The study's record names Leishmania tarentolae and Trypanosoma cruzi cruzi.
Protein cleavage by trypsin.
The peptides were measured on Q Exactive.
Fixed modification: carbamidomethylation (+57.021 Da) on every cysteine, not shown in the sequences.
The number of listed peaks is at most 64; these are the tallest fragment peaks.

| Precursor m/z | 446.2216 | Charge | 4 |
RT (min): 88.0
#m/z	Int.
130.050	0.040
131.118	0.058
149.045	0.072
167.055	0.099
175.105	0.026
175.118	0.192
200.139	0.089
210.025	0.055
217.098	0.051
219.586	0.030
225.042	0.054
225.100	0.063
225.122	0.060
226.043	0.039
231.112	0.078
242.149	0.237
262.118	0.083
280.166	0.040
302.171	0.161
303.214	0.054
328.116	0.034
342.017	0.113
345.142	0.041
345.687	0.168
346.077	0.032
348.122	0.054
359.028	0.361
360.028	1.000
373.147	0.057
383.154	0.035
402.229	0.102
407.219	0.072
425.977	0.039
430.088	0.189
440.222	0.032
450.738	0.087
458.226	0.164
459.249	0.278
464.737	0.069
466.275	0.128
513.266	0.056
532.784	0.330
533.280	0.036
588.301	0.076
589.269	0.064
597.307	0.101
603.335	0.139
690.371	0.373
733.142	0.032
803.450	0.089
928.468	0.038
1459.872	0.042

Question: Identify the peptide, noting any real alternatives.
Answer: LQTDMEFNLSHYKR, 0.99

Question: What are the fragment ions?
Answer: 175.118 [y1]; 225.100 [int(SH)]; 225.122 [b2-NH3]; 242.149 [b2]; 262.118 [int(FN)]; 302.171 [y4^2+]; 303.214 [y2]; 345.142 [int(QTD)]; 345.687 [y5^2+]; 348.122 [int(TDM)]; 402.229 [y6^2+]; 450.738 [y7-NH3^2+]; 458.226 [b4]; 459.249 [y7^2+]; 466.275 [y3]; 532.784 [y8^2+]; 588.301 [y9-H2O^2+]; 589.269 [b5]; 597.307 [y9^2+]; 603.335 [y4]; 690.371 [y5]; 803.450 [y6]

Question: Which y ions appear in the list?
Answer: y1, y2, y3, y4, y5, y6, y7, y8 and y9.

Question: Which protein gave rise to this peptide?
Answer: Large ribosomal subunit protein mL43 (C4B63_129g46, A0A2V2V6W7, Trypanosoma cruzi), residues 189 to 202 (other genes whose proteins hold it: 2).

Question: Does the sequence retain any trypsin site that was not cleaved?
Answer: Count: 1. Location: after K13.